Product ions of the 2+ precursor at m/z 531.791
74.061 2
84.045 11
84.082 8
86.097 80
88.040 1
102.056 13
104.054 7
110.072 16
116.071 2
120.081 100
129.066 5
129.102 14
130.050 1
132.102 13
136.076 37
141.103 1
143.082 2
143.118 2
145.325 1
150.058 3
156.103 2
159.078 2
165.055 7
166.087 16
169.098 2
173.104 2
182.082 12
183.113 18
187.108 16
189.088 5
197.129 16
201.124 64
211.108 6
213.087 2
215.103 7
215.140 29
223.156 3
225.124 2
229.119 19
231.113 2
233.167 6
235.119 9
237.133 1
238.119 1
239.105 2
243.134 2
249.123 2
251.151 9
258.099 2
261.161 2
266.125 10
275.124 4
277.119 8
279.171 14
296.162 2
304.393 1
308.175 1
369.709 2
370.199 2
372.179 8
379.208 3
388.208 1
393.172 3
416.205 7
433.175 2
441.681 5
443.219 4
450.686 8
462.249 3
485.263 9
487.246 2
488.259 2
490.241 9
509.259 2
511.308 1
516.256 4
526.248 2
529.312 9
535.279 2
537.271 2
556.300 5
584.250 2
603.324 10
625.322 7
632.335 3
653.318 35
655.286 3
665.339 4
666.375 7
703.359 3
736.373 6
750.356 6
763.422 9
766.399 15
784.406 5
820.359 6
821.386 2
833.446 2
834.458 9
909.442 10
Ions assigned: imm F at 120.081, imm L/I at 86.097, a2 at 201.124, b6-H2O at 653.318, b2 at 229.119, imm H at 110.072, b7-H2O at 766.399, y2 at 279.171, y1 at 132.102, a1 at 102.056, imm E-H2O at 84.045, internal PH at 235.119, y7 at 834.458, y4 at 529.312, y6 at 763.422, internal PHHL at 485.263, internal HL at 251.151, internal PHH at 372.179, y5 at 666.375, b2-H2O at 211.108, b7 at 784.406, b5-H2O at 516.256, internal HH at 275.124, internal PHHLF at 632.335, internal HL-CO at 223.156, internal HHLF at 535.279, internal AP at 169.098, y2-H2O at 261.161, internal AP-CO at 141.103, internal HHL at 388.208
Assignment: EVAPHHLFL
Reliability: near certain, 99%
Not ruled out: none found
Elemental formula: C51H75N13O12 | Cleavages seen: 6 of 8 | Source protein: Multifunctional protein CAD (CAD, P27708) | Residues: 1637-1645 | Species: Homo sapiens | Measured neutral mass: 1061.567 Da

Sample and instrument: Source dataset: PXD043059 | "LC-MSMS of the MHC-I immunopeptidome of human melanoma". Sample species: Homo sapiens. The sample: extract: MHC class I immunoprecipitated peptides. Data were acquired on peptides that had not been treated with a protease. Tandem mass spectra were obtained on orbitrap.